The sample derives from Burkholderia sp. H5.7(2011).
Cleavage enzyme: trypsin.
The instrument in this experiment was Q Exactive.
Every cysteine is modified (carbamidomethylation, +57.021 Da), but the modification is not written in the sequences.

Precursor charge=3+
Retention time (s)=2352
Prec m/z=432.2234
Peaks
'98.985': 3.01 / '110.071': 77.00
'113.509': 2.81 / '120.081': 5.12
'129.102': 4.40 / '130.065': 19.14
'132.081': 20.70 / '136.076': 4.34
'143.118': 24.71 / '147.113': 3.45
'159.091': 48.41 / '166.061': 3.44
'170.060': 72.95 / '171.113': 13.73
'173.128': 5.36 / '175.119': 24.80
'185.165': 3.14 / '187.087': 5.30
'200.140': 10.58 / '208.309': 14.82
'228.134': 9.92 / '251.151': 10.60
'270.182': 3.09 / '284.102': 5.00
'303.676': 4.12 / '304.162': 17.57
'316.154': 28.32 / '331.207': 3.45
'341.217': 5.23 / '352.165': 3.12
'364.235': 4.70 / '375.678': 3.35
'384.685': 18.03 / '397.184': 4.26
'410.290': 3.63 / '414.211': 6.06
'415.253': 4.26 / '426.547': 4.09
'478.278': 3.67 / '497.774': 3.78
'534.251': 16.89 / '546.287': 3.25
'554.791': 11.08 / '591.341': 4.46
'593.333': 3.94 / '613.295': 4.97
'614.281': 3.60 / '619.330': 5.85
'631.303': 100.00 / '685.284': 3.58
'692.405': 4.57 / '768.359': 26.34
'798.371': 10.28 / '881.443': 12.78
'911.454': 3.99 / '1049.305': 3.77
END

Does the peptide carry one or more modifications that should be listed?
No, there is none to report.

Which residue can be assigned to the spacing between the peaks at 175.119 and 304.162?
A residue mass of 129.043, that of glutamate (E), matches the observed gap of 129.043.

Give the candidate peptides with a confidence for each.
WNLLHPTEER
Conf.: firm
Other possibilities: none found

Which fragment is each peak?
imm H 110.071, imm W 159.091, y1 175.119, internal NL-CO 200.140, internal NL 228.134, internal LH 251.151, b2-NH3 284.102, y2 304.162, y5++ 316.154, internal NLL 341.217, internal LLH 364.235, y6-H2O++ 375.678, y6++ 384.685, b3-NH3 397.184, b3 414.211, precursor-NH3+++ 426.547, internal NLLH 478.278, y8++ 497.774, y4 534.251, y9-NH3++ 546.287, y9++ 554.791, y5-H2O 613.295, y5-NH3 614.281, y5 631.303, y6 768.359, y7 881.443

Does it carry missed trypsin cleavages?
Zero missed sites.